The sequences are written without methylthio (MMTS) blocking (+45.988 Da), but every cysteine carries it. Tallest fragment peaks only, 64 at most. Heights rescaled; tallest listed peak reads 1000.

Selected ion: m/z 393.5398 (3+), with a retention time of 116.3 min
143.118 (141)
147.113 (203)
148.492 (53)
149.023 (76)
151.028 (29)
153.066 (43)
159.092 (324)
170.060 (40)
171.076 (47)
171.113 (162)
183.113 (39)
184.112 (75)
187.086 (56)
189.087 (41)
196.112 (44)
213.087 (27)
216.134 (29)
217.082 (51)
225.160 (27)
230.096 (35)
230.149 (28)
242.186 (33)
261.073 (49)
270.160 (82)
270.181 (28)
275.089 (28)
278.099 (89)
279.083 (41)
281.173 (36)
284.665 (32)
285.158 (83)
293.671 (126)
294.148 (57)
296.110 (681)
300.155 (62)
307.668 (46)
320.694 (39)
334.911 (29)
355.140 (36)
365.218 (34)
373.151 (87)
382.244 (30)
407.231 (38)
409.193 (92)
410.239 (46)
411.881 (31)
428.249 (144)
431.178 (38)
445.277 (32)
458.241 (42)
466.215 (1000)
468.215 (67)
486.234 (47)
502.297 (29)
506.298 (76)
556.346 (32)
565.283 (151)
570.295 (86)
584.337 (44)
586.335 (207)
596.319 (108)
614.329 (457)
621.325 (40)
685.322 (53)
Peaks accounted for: 466.215 -> y4, 296.110 -> y2, 614.329 -> b5, 159.092 -> imm. W, 586.335 -> a5, 147.113 -> y1, 171.113 -> int. LG, 565.283 -> y5, 428.249 -> b4, 143.118 -> int. LG-CO, 596.319 -> b5-H2O, 409.193 -> y3, 278.099 -> y2-H2O, 373.151 -> int. GEW, 300.155 -> int. LGE, 486.234 -> int. LGEW, 307.668 -> b5²⁺, 410.239 -> b4-H2O, 279.083 -> y2-NH3, 355.140 -> int. GEW-H2O, 242.186 -> b2, 270.181 -> int. VGL, 225.160 -> b2-NH3
Peptide: KLGEWVGLCK (99%)
Precursor mass error: -1.0 ppm | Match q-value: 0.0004 | From protein: Small ribosomal subunit protein eS12 (Rps12, P63323) | Position in protein: 84-93 | Organism: Mus musculus | Measured neutral mass: 1177.598 Da

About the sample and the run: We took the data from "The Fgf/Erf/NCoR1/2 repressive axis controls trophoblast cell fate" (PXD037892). Species sampled: Mus musculus. Experimental condition: strain: TSGFP trophoblast stem cell line; material: trophoblast stem cells; genotype: Tbl1x-3xFlag overexpression; treatment: PD0325901; dose: 3 µM; extract: anti-FLAG co-immunoprecipitation of nuclear extract, on-bead digest; method: Orbitrap Fusion Lumos. Digested with trypsin. The technique used to fragment the peptides was HCD.